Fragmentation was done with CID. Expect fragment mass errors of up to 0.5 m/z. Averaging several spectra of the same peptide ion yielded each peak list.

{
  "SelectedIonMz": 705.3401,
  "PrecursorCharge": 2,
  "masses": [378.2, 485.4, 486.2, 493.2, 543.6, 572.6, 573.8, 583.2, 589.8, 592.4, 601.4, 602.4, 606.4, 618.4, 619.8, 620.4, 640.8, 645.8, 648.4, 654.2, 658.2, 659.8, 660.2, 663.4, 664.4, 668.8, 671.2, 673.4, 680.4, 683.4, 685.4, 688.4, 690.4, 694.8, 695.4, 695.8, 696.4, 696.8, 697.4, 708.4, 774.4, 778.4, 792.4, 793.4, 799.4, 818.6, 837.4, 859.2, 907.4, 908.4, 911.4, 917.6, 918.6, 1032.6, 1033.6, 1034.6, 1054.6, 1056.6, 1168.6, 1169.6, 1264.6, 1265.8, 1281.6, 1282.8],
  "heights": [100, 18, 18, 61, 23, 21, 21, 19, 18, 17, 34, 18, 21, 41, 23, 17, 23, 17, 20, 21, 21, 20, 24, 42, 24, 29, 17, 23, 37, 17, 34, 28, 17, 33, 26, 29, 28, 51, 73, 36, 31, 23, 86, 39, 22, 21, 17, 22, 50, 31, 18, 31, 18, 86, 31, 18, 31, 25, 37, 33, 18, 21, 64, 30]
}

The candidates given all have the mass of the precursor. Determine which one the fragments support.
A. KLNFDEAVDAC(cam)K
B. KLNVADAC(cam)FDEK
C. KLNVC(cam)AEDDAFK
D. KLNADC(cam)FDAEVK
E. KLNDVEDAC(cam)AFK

KLNFDEAVDAC(cam)K, candidate A. Looking at matched b and y ions, we get 14 for A, 4 for B, 4 for C, 6 for D and 4 for E.

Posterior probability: 99%
Explained peaks:
378.2,y3
485.4,b4-H2O
493.2,y4
592.4,y5
601.4,b5-NH3
602.4,b5-NH3 isotope
618.4,b5
663.4,y6
664.4,y6 isotope
696.4,p-H2O++
792.4,y7
793.4,y7 isotope
818.6,b7
907.4,y8
908.4,y8 isotope
917.6,b8
918.6,b8 isotope
1032.6,b9
1033.6,b9 isotope
1054.6,y9
1168.6,y10
1169.6,y10 isotope
1264.6,y11-NH3
1281.6,y11